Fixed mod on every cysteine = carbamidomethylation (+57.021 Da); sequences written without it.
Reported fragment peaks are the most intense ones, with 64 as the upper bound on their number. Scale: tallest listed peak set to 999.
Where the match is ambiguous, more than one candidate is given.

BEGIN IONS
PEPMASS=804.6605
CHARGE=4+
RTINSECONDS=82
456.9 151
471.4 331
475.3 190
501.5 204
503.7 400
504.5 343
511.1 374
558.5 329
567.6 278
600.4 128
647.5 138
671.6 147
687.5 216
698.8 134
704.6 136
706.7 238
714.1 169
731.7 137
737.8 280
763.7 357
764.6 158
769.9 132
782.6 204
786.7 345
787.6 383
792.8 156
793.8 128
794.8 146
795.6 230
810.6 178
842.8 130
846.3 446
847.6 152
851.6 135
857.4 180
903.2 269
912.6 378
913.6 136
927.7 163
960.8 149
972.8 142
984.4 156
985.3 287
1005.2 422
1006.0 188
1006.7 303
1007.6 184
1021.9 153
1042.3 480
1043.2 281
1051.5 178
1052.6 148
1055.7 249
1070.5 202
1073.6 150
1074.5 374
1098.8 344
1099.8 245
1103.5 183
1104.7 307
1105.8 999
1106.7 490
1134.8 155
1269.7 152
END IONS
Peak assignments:
b21(2+)	1105.8
y19(2+)	1042.3
y16(2+)	846.3
b28(3+)	1005.2
y9(2+)	503.7
b10(2+)	511.1
b14(2+)	763.7
y20(2+)	1098.8
y9	1006.7
b11(2+)	567.6
y17(2+)	903.2
b20(2+)	1070.5
b9(2+)	475.3
y9 iso1	1007.6
b24(3+)	857.4
y7	810.6
y18(2+)	984.4
y6	647.5
Best candidate: GSERPPVLLALDYNPTGDKDAPVYACLVGK, fairly confident, 90%
Mass error: -6.3 ppm
Intensity explained: 38%
Bond coverage: 11 of 29
Neutral mass: 3214.613 Da
Stretches of unproven order: G1-L9, P15-D20, P22-V23, A25-V28, G29-K30

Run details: Proteins were cut into peptides with trypsin. Mass spectrometer: LTQ Orbitrap Velos. Fragment tolerance: 0.5 m/z.